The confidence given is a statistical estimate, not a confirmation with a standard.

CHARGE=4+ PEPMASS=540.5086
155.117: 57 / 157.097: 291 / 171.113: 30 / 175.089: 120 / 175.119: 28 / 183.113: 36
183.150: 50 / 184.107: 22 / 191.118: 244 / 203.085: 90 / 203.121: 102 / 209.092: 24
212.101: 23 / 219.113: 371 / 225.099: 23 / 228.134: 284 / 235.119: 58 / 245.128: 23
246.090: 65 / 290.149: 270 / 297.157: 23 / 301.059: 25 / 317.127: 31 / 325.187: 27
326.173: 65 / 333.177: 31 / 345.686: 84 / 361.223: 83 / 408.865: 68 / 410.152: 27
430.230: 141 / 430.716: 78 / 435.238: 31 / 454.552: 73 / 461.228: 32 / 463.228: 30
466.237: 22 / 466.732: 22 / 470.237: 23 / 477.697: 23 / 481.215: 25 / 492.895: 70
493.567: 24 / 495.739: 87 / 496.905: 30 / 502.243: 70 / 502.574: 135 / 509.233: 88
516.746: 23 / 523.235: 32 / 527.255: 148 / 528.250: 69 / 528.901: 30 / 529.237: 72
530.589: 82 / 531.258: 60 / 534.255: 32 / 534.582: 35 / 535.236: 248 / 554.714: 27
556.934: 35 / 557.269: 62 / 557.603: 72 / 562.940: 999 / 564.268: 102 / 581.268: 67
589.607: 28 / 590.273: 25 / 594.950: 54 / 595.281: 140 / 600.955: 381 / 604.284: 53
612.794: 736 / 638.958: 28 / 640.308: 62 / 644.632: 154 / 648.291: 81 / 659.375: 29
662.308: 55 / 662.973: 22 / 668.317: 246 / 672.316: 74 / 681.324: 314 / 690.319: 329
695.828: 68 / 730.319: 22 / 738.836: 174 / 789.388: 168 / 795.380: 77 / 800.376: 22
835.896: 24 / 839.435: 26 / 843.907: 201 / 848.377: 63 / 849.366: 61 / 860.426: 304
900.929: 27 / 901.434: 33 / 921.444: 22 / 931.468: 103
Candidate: GVAMNPIDHPHGGGEGRTSGGR - 99%
Molecular formula: C87H139N33O30S; Share of listed intensity explained: 54%; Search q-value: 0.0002; Protein match: Large ribosomal subunit protein uL2 (rplB, A1B030); Residues: 222-243; Residues whose order the peaks leave open: G1-V2, G12-E15, G16-T18, S19-G21
Annotation: 562.940 -> y_17+++ | 612.794 -> y_13++ | 600.955 -> y_18+++ | 681.324 -> y_14++ | 157.097 -> b_2+ | 228.134 -> b_3+ | 668.317 -> y_20+++ | 843.907 -> y_17++ | 738.836 -> y_15++ | 644.632 -> y_19+++ | 595.281 -> b_18+++ | 175.089 -> internal-AM-CO | 564.268 -> y_12++ | 203.085 -> internal-AM | 495.739 -> y_11++ | 345.686 -> y_7++ | 530.589 -> y_16+++ | 795.380 -> y_16++ | 672.316 -> y_14-H2O++ | 454.552 -> y_14+++ | 492.895 -> y_15+++ | 408.865 -> y_13+++ | 326.173 -> internal-PID | 246.090 -> internal-MN | 235.119 -> internal-HP | 662.308 -> b_21+++ | 604.284 -> y_13-NH3++ | 901.434 -> y_18++ isotope | 317.127 -> internal-AMN | 171.113 -> internal-VA | 463.228 -> internal-PIDH | 175.119 -> y_1+ | 325.187 -> internal-NPI | 900.929 -> y_18++ | 516.746 -> b_10++ | 212.101 -> internal-NP | 184.107 -> internal-NP-CO | 730.319 -> y_15-NH3++

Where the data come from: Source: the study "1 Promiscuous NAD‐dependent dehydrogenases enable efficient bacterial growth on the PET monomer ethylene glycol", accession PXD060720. Source species: Paracoccus denitrificans SD1. The proteins underwent trypsin digestion. Fragmentation was carried out by HCD, with Orbitrap Exploris 480 as the instrument.